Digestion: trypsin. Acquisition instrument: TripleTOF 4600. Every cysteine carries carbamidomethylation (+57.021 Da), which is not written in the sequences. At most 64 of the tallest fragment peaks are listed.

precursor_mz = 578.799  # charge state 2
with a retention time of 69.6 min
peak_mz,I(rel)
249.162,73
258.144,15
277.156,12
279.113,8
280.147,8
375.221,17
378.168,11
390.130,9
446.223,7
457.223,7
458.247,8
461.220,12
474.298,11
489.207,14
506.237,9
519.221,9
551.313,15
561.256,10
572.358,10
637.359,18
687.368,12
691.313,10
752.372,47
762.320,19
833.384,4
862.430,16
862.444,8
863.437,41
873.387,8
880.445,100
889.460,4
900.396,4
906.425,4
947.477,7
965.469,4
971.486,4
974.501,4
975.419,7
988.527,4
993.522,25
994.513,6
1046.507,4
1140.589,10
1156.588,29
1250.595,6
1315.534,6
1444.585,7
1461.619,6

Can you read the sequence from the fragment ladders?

Neutral mass 1155.583 Da (precursor m/z 578.799, 2+).

From the C-terminus, the y series, with water plus one proton (19.018) as its origin:
y 375.221: +356.203 = a stretch that the mass alone does not identify
y 474.298: +99.077 = V
y 637.359: +163.061 = Y
y 752.372: +115.013 = D
y 880.445: +128.073 = Q
y 993.522: +113.077 = L/I
Taking the last y ion from MH+ leaves 163.07 = Y

These singly charged ions give only part of the sequence: YLQDYV[356.203 Da]. L = Leu or Ile.

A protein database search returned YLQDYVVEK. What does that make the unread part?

356.203 = VEK (calculated 356.206)
The peptide's calculated mass is 1155.581 Da.

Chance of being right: 0.99
Peak labels:
m/z 880.445: y7
m/z 249.162: a2
m/z 752.372: y6
m/z 863.437: b7-H2O
m/z 1156.588: prec
m/z 993.522: y8
m/z 637.359: y5
m/z 375.221: y3
m/z 862.430: y7-H2O
m/z 258.144: y2-H2O
m/z 277.156: b2
m/z 378.168: internal DYV
m/z 474.298: y4